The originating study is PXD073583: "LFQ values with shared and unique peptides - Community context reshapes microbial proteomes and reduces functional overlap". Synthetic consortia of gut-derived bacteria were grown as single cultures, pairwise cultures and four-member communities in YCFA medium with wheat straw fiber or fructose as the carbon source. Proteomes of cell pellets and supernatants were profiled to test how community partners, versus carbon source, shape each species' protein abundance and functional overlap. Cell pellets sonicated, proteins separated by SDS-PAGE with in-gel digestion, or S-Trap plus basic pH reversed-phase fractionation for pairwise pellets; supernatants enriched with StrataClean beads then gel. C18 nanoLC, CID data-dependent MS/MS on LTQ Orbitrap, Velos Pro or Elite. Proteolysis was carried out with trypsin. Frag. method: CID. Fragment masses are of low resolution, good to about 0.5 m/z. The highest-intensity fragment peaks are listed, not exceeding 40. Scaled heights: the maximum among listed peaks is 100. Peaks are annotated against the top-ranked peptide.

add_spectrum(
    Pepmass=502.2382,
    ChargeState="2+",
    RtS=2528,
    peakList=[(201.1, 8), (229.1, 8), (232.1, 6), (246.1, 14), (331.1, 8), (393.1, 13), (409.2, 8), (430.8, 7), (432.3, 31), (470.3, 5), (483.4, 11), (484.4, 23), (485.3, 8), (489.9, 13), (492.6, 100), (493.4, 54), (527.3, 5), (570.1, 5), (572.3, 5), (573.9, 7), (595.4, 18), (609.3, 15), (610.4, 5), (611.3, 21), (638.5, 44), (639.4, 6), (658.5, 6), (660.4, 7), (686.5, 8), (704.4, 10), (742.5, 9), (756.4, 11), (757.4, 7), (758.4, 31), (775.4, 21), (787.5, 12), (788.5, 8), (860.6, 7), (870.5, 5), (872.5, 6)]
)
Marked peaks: 232.1 [y2], 331.1 [y3], 432.3 [y4], 595.4 [y5], 742.5 [y6], 409.2 [b3], 572.3 [b4]
Candidates, best first:
#1 M[+15.9949]NFYTVGR, high
Modified residues: oxidation on M1
Molecular formula: C44H66N12O13S
Precursor mass error: +2.5 ppm
Explained intensity: 14%
Cleavages seen: 5 of 7
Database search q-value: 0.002
Protein match: Phosphoglucomutase (SAMN02745229_01555, A0A1M5YL40)
Residues: 67-74
Taxon: Butyrivibrio fibrisolvens